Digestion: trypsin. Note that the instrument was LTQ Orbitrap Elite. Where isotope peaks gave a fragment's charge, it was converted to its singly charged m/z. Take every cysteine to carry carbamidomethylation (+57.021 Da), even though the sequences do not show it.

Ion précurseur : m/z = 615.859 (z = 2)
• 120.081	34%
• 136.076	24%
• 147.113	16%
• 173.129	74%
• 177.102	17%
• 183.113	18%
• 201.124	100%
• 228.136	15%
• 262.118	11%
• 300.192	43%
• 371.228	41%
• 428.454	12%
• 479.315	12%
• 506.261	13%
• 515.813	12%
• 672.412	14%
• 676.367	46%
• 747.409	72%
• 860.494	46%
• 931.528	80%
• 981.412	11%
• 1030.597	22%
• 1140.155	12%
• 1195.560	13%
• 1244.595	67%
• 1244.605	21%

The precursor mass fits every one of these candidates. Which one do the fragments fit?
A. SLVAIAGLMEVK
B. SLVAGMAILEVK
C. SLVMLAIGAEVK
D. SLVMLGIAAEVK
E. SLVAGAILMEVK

The answer is A. In terms of matched b and y ions, the counts are 10 for A, 7 for B, 5 for C, 5 for D and 8 for E.

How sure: 99%
Peak labels: 147.11 (y1); 173.13 (a2); 183.11 (b2-H2O); 201.12 (b2); 300.19 (b3); 371.23 (b4); 506.26 (y4); 676.37 (y6); 747.41 (y7); 860.49 (y8); 931.53 (y9); 1030.60 (y10)